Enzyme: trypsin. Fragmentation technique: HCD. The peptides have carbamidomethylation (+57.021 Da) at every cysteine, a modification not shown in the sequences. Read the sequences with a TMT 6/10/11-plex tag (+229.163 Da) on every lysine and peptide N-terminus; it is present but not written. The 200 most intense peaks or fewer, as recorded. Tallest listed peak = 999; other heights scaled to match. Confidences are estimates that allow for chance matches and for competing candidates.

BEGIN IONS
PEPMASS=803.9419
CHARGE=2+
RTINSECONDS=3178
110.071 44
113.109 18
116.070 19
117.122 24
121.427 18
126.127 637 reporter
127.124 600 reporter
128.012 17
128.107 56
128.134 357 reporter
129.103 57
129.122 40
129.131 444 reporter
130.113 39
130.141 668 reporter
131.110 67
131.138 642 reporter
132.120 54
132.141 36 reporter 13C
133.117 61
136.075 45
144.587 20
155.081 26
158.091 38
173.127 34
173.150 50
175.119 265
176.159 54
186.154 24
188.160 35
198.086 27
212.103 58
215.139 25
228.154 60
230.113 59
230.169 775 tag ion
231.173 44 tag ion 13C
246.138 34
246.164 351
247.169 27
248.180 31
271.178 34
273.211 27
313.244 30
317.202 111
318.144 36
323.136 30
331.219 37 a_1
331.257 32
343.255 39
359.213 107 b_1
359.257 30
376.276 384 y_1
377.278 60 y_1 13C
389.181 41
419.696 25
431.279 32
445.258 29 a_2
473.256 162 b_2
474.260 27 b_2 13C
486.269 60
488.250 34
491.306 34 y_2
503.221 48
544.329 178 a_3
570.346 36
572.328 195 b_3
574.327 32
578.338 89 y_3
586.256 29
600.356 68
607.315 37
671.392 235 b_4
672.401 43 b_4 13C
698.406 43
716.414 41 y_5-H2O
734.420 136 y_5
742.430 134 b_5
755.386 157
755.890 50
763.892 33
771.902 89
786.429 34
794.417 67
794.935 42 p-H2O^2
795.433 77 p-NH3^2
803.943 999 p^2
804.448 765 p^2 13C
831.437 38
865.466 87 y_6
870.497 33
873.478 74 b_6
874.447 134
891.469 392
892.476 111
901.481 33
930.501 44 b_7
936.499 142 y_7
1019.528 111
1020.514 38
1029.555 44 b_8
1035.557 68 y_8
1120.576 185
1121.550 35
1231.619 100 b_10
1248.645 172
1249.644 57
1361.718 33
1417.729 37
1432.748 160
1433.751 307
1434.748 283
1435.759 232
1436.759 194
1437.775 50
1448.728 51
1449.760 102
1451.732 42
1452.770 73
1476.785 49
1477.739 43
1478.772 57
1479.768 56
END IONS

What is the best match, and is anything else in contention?
ENVVAMGVSDK
Posterior probability: 0.90
Other possibilities: none in contention